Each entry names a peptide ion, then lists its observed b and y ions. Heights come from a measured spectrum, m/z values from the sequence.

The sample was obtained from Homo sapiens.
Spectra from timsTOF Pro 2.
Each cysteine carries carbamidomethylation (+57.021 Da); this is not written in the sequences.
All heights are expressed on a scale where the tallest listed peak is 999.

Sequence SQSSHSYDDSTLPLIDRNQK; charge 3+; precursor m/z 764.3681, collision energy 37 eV
273.161;249 "y4++"
387.217;194 "y6++"
492.285;999 "y8++"
504.189;235 "b9++"
527.221;267 "b5"
545.315;63 "y4"
547.705;104 "b10++"
548.827;335 "y9++"
598.229;212 "b11++"
614.253;59 "b6"
642.867;194 "y11++"
660.342;316 "y5"
700.381;203 "y12++"
773.426;54 "y6"
839.426;127 "y14++"
882.942;212 "y15++"
886.510;172 "y7"
892.343;127 "b8"
951.471;140 "y16++"
983.563;276 "y8"
1007.370;95 "b9"
1038.503;203 "y18++"
1096.647;45 "y9"
1195.450;240 "b11"
1308.534;203 "b12"

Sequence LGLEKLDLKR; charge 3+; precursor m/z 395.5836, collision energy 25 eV
303.214;235 "y2"
386.756;225 "y6++"
416.298;999 "y3"
451.277;294 "y7++"
507.819;431 "y8++"
531.325;803 "y4"
536.330;774 "y9++"
541.334;382 "b5"
644.409;833 "y5"
769.445;196 "b7"
772.504;872 "y6"
901.547;529 "y7"

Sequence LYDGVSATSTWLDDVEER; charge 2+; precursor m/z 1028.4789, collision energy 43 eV
304.162;999 "y2"
449.203;571 "b4"
532.273;395 "y4"
548.271;121 "b5"
762.326;318 "y6"
1162.537;285 "y9"
1350.617;472 "y11"
1421.654;252 "y12"
1664.776;351 "y15"

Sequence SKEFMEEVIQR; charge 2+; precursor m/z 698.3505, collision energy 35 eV
216.134;401 "b2"
303.178;184 "y2"
345.177;237 "b3"
416.262;526 "y3"
492.245;309 "b4"
515.330;467 "y4"
623.286;151 "b5"
644.373;579 "y5"
752.328;138 "b6"
773.415;697 "y6"
881.371;467 "b7"
904.456;657 "y7"
980.439;79 "b8"
1051.524;999 "y8"
1093.523;276 "b9"
1180.567;880 "y9"

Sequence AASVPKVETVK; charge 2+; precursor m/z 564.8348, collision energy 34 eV
230.114;530 "b3"
246.181;161 "y2"
329.182;396 "b4"
347.229;429 "y3"
426.235;476 "b5"
476.271;476 "y4"
554.330;67 "b6"
575.340;188 "y5"
653.398;221 "b7"
703.435;355 "y6"
782.441;67 "b8"
800.488;999 "y7"
883.488;208 "b9"
899.556;449 "y8"
986.588;134 "y9"

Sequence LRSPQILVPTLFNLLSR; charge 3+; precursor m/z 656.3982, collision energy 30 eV
262.151;494 "y2"
291.672;999 "b5++"
348.214;344 "b6++"
404.756;387 "b7++"
454.290;269 "b8++"
530.811;279 "y9++"
582.336;698 "b5"
602.362;258 "y5"
695.420;494 "b6"
749.430;408 "y6"
808.504;118 "b7"
862.515;494 "y7"
907.572;494 "b8"
963.562;269 "y8"
1060.615;881 "y9"

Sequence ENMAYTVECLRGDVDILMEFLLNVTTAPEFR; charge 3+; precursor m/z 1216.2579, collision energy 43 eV
375.133;82 "b3"
446.170;82 "b4"
548.283;999 "y4"
609.234;126 "b5"
619.320;175 "y5"
720.367;171 "y6"
821.415;178 "y7"
920.484;119 "y8"
938.392;82 "b8"
990.464;41 "b17++"
1034.526;330 "y9"
1055.984;193 "b18++"
1147.611;78 "y10"
1194.039;97 "b20++"
1211.507;37 "b10"
1218.633;37 "y21++"
1250.581;100 "b21++"
1260.695;45 "y11"
1307.124;275 "b22++"
1364.145;82 "b23++"
1367.608;223 "b11"
1407.763;175 "y12"
1413.679;123 "b24++"
1464.203;119 "b25++"
1469.246;93 "y25++"
1514.727;37 "b26++"
1536.806;85 "y13"
1550.245;175 "b27++"

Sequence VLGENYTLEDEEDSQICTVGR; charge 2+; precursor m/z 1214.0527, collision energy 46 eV
270.181;999 "b3"
399.224;139 "b4"
432.257;771 "y4"
513.267;126 "b5"
592.287;582 "y5"
676.330;506 "b6"
705.371;303 "y6"
890.462;266 "b8"
1019.504;291 "b9"
1035.489;354 "y9"
1134.531;126 "b10"
1164.531;253 "y10"
1392.617;126 "b12"
1408.601;152 "y12"
1507.643;139 "b13"
1537.643;430 "y13"

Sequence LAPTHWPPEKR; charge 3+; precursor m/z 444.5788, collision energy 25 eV
265.158;335 "y4++"
303.214;363 "y2"
313.685;272 "y5++"
432.257;175 "y3"
475.254;259 "y7++"
515.261;314 "b9++"
525.778;293 "y8++"
529.309;307 "y4"
574.304;377 "y9++"
609.823;398 "y10++"
626.362;999 "y5"
812.441;168 "y6"
949.500;328 "y7"

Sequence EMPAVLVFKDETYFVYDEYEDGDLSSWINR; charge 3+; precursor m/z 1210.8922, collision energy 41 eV
289.162;859 "y2"
402.246;746 "y3"
528.249;999 "b5"
588.325;788 "y4"
641.333;760 "b6"
646.299;535 "y11++"
675.357;647 "y5"
727.831;676 "y12++"
740.401;141 "b7"
762.376;633 "b13++"
762.389;830 "y6"
835.910;183 "b14++"
849.866;464 "y14++"
875.473;155 "y7"
885.445;352 "b15++"
887.470;591 "b8"
966.976;155 "b16++"
990.500;760 "y8"
1024.490;141 "b17++"
1047.522;478 "y9"
1135.997;394 "y18++"
1162.549;408 "y10"
1170.543;155 "b19++"
1186.521;422 "y19++"
1235.064;295 "b20++"
1259.634;450 "b11"
1291.591;295 "y11"
1292.577;535 "b21++"
1360.682;197 "b12"
1378.602;169 "b23++"
1435.144;141 "b24++"
1446.138;169 "y23++"
1454.655;450 "y12"
1478.660;141 "b25++"
1523.745;183 "b13"
1552.214;506 "y25++"
1601.748;310 "y26++"
1670.813;605 "b14"
1671.757;563 "b28++"
1698.724;295 "y14"

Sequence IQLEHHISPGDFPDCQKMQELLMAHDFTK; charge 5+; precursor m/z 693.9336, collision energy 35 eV
324.161;749 "y5++"
359.680;271 "y6++"
379.701;217 "b6++"
395.229;510 "y3"
425.200;619 "y7++"
510.256;152 "y4"
621.336;239 "b5"
647.315;423 "y5"
666.834;554 "y11++"
687.844;695 "b12++"
718.352;130 "y6"
732.355;532 "y12++"
758.394;760 "b6"
796.402;445 "y13++"
849.392;489 "y7"
860.431;282 "y14++"
871.478;500 "b7"
937.928;521 "b16++"
940.447;662 "y15++"
958.510;304 "b8"
962.476;999 "y8"
1046.487;467 "y17++"
1067.496;348 "b18++"
1075.560;152 "y9"
1120.021;640 "y18++"
1177.534;315 "y19++"
1206.045;391 "y20++"
1227.612;239 "b11"
1254.571;565 "y21++"
1463.702;109 "y12"

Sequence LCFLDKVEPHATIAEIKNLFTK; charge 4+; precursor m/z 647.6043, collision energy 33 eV
274.122;137 "b2"
375.729;698 "y6++"
389.202;383 "b6++"
395.229;794 "y3"
421.190;534 "b3"
508.313;753 "y4"
534.274;630 "b4"
620.313;342 "b10++"
622.356;698 "y5"
649.301;465 "b5"
655.832;397 "b11++"
706.356;999 "b12++"
743.425;424 "y13++"
750.451;739 "y6"
791.951;383 "y14++"
856.473;575 "y15++"
863.535;164 "y7"
876.465;164 "b7"
906.007;315 "y16++"
992.578;342 "y8"
1005.507;274 "b8"
1027.568;356 "y18++"
1040.548;342 "b18++"
1063.615;671 "y9"
1157.644;465 "y20++"
1176.699;506 "y10"
1348.783;315 "y12"